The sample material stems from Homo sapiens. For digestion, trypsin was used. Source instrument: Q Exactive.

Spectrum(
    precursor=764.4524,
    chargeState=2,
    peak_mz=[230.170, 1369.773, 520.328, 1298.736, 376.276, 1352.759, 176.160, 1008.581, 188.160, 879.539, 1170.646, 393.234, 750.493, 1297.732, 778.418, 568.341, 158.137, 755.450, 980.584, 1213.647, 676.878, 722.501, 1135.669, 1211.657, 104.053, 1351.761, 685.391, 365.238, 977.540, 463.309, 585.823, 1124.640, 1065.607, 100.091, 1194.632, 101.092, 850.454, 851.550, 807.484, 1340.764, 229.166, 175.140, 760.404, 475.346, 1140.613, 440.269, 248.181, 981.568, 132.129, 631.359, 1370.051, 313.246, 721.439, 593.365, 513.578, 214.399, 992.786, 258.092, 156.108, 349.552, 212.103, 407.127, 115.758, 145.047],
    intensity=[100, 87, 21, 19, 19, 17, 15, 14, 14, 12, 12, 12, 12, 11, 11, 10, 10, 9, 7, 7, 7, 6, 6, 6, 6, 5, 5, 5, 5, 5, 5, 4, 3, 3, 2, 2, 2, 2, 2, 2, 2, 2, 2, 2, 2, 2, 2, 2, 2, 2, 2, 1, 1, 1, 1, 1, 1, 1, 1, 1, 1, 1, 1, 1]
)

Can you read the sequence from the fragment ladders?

The precursor, m/z 764.4524 with charge state 2+, has neutral mass 1526.890 Da.

y ions, from the C-terminus, starting at water plus a proton (19.018):
y1 376.276: +357.258 = K(+229.16)
y2 463.309: +87.033 = S
y3 520.328: +57.019 = G
y5 778.418: +258.090 = perhaps E + E
y6 1135.669: +357.251 = K(+229.16)
Interval from the last y ion to the full peptide (MH+): 392.23 = Y with the terminal +229.16

b ladder from the N-terminus, baseline proton = 1.007:
b1 393.234: +392.227 = Y with the terminal +229.16
b2 750.493: +357.259 = K(+229.16)
b3 879.539: +129.046 = E
b4 1008.581: +129.042 = E
b5 1065.607: +57.026 = G
Gap between the last b ion and the whole peptide (MH+, less water): 444.28 = possibly K(+229.16) + S (order not shown)

The matched sequence, (tmt)-YK(tmt)EEGSK(tmt), has a theoretical mass of 1526.891 Da.

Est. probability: 99%
Annotation: {"whole tag": 230.17, "y3": 520.33, "y1": 376.28, "b4": 1008.58, "b3": 879.54, "b1": 393.23, "b2": 750.49, "y5": 778.42, "y6^2": 568.34, "precursor-18^2": 755.45, "a4": 980.58, "a2": 722.50, "y6": 1135.67, "a1": 365.24, "y2": 463.31, "b5": 1065.61, "a3": 851.55, "y5-18": 760.40, "y4-18": 631.36}